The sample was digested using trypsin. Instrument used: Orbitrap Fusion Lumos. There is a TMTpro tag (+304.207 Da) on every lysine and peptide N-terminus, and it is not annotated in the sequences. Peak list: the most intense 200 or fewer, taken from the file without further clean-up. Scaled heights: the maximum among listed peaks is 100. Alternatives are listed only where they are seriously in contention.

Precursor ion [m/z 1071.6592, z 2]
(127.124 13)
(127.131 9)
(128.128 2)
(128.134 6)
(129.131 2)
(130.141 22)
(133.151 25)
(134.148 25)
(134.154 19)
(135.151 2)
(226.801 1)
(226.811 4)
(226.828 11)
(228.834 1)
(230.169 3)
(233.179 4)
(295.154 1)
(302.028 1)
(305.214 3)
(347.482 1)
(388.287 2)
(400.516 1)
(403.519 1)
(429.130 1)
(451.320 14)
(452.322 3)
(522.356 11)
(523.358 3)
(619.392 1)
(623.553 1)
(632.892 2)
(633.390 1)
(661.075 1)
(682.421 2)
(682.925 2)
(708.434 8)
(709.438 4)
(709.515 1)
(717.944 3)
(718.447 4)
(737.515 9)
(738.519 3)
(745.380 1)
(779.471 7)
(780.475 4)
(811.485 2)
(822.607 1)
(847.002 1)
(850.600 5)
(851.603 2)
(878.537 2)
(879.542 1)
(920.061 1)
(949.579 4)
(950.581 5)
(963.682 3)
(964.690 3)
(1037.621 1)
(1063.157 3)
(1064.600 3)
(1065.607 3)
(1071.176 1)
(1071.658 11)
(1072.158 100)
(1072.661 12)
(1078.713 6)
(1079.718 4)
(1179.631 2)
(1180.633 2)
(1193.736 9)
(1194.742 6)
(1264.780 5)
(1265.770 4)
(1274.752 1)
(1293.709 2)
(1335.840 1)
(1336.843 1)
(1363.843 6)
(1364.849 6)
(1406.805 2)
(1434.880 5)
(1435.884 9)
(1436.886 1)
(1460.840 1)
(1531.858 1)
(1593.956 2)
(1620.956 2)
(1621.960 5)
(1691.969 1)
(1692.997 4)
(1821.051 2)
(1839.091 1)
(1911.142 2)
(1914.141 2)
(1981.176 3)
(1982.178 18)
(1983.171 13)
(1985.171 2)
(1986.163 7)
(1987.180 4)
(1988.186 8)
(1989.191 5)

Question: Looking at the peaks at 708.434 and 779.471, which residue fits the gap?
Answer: The gap is 71.037, which matches alanine (A), residue mass 71.037.

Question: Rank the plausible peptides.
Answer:
* KLIDDAVAWAK [99%]

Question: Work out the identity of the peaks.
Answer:
y(1): 451.320
y(2): 522.356
y(3): 708.434
y(4): 779.471
y(5): 878.537
y(6): 949.579
y(7): 1064.600
y(8): 1179.631
b(1): 737.515
b(2): 850.600
b(3): 963.682
b(4): 1078.713
b(5): 1193.736
b(6): 1264.780
b(6)^2+: 632.892
b(7): 1363.843
b(7)^2+: 682.421
b(8): 1434.880
b(8)^2+: 717.944
b(9): 1620.956
a(1): 709.515
a(2): 822.607
a(7): 1335.840
parent^2+: 1071.658
cleaved tag: 305.214
reporter: 127.124
reporter: 127.131
reporter: 128.128
reporter: 128.134
reporter: 129.131
reporter: 130.141
reporter: 133.151
reporter: 134.148
reporter: 134.154
reporter: 135.151
y(1) iso1: 452.322
y(2) iso1: 523.358
b(6)^2+ iso1: 633.390
b(7)^2+ iso1: 682.925
y(3) iso1: 709.438
b(8)^2+ iso1: 718.447
b(1) iso1: 738.519
y(4) iso1: 780.475
b(2) iso1: 851.603
y(5) iso1: 879.542
b(3) iso1: 964.690
y(7) iso1: 1065.607
b(4) iso1: 1079.718
y(8) iso1: 1180.633
b(5) iso1: 1194.742
a(7) iso1: 1336.843
b(7) iso1: 1364.849
b(8) iso1: 1435.884
b(8) iso2: 1436.886